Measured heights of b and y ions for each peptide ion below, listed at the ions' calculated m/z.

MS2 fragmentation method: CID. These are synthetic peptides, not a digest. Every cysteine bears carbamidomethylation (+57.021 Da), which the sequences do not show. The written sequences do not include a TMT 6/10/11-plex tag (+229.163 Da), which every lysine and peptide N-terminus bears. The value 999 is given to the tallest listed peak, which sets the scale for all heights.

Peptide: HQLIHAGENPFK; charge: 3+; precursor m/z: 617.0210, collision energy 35
248.1475[60] = b2²⁺
304.6895[90] = b3²⁺
310.7021[90] = y3²⁺
361.2315[70] = b4²⁺
367.2291[100] = b1
376.2757[569] = y1
429.7610[819] = b5²⁺
432.2448[20] = y5²⁺
465.2796[470] = b6²⁺
493.7903[220] = b7²⁺
495.2877[190] = b2
496.2741[110] = y7²⁺
523.3442[300] = y2
558.3116[999] = b8²⁺
564.8036[260] = y8²⁺
608.3718[539] = b3
620.3969[370] = y3
621.3456[260] = y9²⁺
663.8594[80] = b10²⁺
677.8876[30] = y10²⁺
721.4558[939] = b4
734.4398[500] = y4
737.3936[70] = b11²⁺
741.9169[90] = y11²⁺
858.5147[340] = b5
863.4824[100] = y5
920.5039[360] = y6
929.5519[30] = b6
986.5733[10] = b7
991.5410[220] = y7
1115.6160[30] = b8
1128.6000[30] = y8
1229.6588[20] = b9

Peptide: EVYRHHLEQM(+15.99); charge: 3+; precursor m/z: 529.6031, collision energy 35
166.0532[65] = y1
294.1118[43] = y2
389.2265[109] = b4²⁺
405.6818[87] = y6²⁺
423.1544[22] = y3
458.2812[174] = b2
582.8274[673] = b7²⁺
647.3487[803] = b8²⁺
673.2974[65] = y5
711.3780[999] = b9²⁺

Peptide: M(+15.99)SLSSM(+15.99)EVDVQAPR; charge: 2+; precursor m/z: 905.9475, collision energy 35
377.2056[38] = b1
471.2674[77] = y4
570.3358[999] = y5
577.3217[77] = b3
685.3628[77] = y6
784.4312[77] = y7
1027.4637[77] = b7
1147.5413[38] = y10
1234.5732[77] = y11
1241.5591[423] = b9
1340.6276[38] = b10
1347.6573[38] = y12
1434.6893[115] = y13
1539.7233[77] = b12

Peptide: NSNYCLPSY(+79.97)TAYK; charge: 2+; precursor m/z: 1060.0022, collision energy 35
344.2131[40] = b1
376.2757[609] = y1
431.2452[20] = b2
539.3391[120] = y2
545.2881[80] = b3
610.3762[60] = y3
706.3301[20] = y9²⁺
708.3514[130] = b4
711.4238[60] = y4
787.8618[10] = y10²⁺
868.3821[310] = b5
888.3993[40] = y12²⁺
954.4535[80] = y5
981.4661[629] = b6
1041.4856[999] = y6
1078.5189[20] = b7
1138.5383[539] = y7
1165.5509[40] = b8
1251.6223[160] = y8
1408.5806[20] = b9
1411.6531[30] = y9
1509.6283[20] = b10
1574.7163[60] = y10
1580.6654[30] = b11
1688.7593[30] = y11
1743.7288[70] = b12
1775.7913[40] = y12

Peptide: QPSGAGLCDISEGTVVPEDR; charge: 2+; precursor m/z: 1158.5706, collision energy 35
358.2288[353] = b1
455.2816[24] = b2
516.2413[670] = y4
542.3136[85] = b3
599.3350[85] = b4
601.3066[61] = y11²⁺
615.3097[256] = y5
658.8201[85] = y12²⁺
670.3721[183] = b5
714.3781[122] = y6
727.3936[49] = b6
815.4258[61] = y7
823.8881[49] = y15²⁺
840.4777[231] = b7
872.4472[487] = y8
979.9598[268] = y19²⁺
1000.5084[122] = b8
1001.4898[171] = y9
1088.5219[755] = y10
1115.5353[999] = b9
1201.6060[901] = y11
1228.6194[524] = b10
1315.6514[73] = b11
1316.6328[122] = y12
1444.6940[378] = b12
1476.6635[195] = y13
1501.7155[37] = b13
1589.7476[37] = y14
1602.7631[110] = b14
1646.7690[231] = y15
1701.8315[183] = b15
1717.8062[49] = y16
1774.8276[122] = y17
1800.8999[609] = b16
1861.8596[61] = y18
1958.9124[816] = y19

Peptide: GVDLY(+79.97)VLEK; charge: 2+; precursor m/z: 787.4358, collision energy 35
287.1917[110] = b1
359.2390[210] = y4²⁺
376.2757[809] = y1
386.2601[230] = b2
480.7539[50] = y5²⁺
501.2870[999] = b3
505.3183[200] = y2
537.2959[40] = y6²⁺
594.8094[90] = y7²⁺
614.3711[190] = b4
618.4024[250] = y3
644.3436[180] = y8²⁺
717.4708[470] = y4
857.4008[190] = b5
956.4692[190] = b6
960.5005[210] = y5
1069.5532[170] = b7
1073.5845[839] = y6
1188.6115[260] = y7
1198.5958[440] = b8
1287.6799[80] = y8

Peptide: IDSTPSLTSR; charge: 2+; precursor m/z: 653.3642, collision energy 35
262.1510[20] = y2
343.2543[160] = b1
363.1987[30] = y3
381.2112[20] = y7²⁺
458.2812[879] = b2
476.2827[30] = y4
545.3132[140] = b3
563.3148[30] = y5
646.3609[130] = b4
660.3675[160] = y6
743.4137[20] = b5
761.4152[100] = y7
830.4457[230] = b6
848.4472[999] = y8
943.5298[170] = b7
963.4742[440] = y9
1044.5775[80] = b8
1131.6095[100] = b9

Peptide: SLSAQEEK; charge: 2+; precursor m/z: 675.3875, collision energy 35
317.2022[486] = b1
376.2757[864] = y1
430.2863[594] = b2
505.3183[864] = y2
517.3184[540] = b3
588.3555[459] = b4
634.3609[675] = y3
716.4140[594] = b5
762.4195[486] = y4
833.4566[621] = y5
845.4566[810] = b6
920.4886[999] = y6
974.4992[729] = b7
1033.5728[675] = y7

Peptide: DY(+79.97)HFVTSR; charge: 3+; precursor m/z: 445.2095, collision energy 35
175.1190[30] = y1
262.1510[20] = y2
305.1714[10] = y5²⁺
345.1971[300] = b1
363.1987[999] = y3
373.7008[20] = y6²⁺
436.6807[120] = b4²⁺
462.2671[450] = y4
486.2149[100] = b5²⁺
495.2157[559] = y7²⁺
580.2548[20] = b7²⁺
588.2268[50] = b2
609.3355[360] = y5
725.2857[220] = b3